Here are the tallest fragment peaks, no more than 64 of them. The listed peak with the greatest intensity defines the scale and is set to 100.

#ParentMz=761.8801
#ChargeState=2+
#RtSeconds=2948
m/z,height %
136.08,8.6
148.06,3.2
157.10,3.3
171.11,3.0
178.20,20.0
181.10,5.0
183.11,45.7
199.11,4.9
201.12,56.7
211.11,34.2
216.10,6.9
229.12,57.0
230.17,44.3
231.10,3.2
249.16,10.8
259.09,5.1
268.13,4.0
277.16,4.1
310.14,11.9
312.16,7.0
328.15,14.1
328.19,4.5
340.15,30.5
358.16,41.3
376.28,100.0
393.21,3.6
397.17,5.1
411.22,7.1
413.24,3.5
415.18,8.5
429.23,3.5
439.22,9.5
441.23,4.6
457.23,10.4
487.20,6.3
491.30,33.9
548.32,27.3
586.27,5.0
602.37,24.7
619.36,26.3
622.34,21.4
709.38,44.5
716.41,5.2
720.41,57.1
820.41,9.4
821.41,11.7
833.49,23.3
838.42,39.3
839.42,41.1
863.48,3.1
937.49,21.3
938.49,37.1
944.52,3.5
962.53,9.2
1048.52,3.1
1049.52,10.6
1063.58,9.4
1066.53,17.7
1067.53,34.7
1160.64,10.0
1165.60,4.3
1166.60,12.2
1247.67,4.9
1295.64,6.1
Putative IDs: {"EVEVEVESMDK[TMT6plex]": "99%"}
Intensity explained: 55%
Bond coverage: 9 of 10
Protein: Staphylococcal nuclease domain-containing protein 1 (Snd1, Q78PY7)
Position in protein: 593-603
Protein's organism: Mus musculus
Measured neutral mass: 1521.746 Da
Marked peaks: 201.12 (a2) | 211.11 (b2-H2O) | 229.12 (b2) | 230.17 (cleaved tag) | 328.19 (int(VEV)) | 340.15 (b3-H2O) | 358.16 (b3) | 376.28 (y1) | 429.23 (a4) | 439.22 (b4-H2O) | 457.23 (b4) | 491.30 (y2) | 586.27 (b5) | 622.34 (y3) | 709.38 (y4) | 820.41 (y5-H2O) | 838.42 (y5) | 839.42 (y5 isotope) | 937.49 (y6) | 1048.52 (y7-H2O) | 1066.53 (y7) | 1165.60 (y8)

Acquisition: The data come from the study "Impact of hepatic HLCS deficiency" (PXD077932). Sample from Mus musculus. Protease for the digest: trypsin. Instrument: Orbitrap Fusion Lumos; fragmentation: HCD.